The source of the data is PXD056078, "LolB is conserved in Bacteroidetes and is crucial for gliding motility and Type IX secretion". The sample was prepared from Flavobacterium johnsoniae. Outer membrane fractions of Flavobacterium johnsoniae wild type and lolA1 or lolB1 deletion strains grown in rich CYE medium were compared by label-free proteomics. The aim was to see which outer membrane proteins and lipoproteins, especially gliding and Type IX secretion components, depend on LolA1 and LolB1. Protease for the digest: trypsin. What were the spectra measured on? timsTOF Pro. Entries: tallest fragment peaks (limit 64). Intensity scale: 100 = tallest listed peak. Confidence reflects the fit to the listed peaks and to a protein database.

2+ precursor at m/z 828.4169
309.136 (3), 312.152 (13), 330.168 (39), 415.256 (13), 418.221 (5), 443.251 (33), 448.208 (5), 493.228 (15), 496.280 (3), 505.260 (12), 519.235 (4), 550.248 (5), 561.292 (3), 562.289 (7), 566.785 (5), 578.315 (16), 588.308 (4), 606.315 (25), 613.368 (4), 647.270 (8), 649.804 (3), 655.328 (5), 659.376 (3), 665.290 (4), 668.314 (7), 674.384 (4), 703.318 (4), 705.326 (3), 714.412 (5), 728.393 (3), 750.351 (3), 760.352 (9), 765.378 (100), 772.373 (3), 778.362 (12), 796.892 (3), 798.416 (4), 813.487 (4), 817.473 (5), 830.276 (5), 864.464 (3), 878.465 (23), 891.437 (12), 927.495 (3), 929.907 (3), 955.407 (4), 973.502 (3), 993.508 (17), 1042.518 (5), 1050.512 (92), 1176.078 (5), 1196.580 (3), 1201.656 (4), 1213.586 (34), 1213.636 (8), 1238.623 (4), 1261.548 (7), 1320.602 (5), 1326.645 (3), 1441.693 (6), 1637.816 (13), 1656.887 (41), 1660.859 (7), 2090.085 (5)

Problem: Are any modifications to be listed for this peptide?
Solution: No reportable modification.

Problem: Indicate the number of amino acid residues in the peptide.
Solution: It contains 15 residues.

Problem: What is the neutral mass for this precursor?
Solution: Applying (m/z − 1.00728) × 2 yields 1654.819 Da.

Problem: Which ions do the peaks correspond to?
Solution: 505.260 -> y5, 668.314 -> y6 +Y, 765.378 -> y7 +P, 878.465 -> y8 +I, 993.508 -> y9 +D, 1050.512 -> y10 +G, 1213.586 -> y11 +Y, 1326.645 -> y12 +L, 1441.693 -> y13 +D, 330.168 -> b3 +LTD, 443.251 -> b4 +L, 606.315 -> b5 +Y, 778.362 -> b7 +GD, 891.437 -> b8 +I, 655.328 -> y12-NH3++, 312.152 -> b3-H2O, 588.308 -> b5-H2O, 760.352 -> b7-H2O, 415.256 -> a4, 493.228 -> TDLY internal

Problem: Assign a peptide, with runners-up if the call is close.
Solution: LTDLYGDIPYSEAAK
Confidence: firm

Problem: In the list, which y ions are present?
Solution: y5, y6, y7, y8, y9, y10, y11, y12 and y13.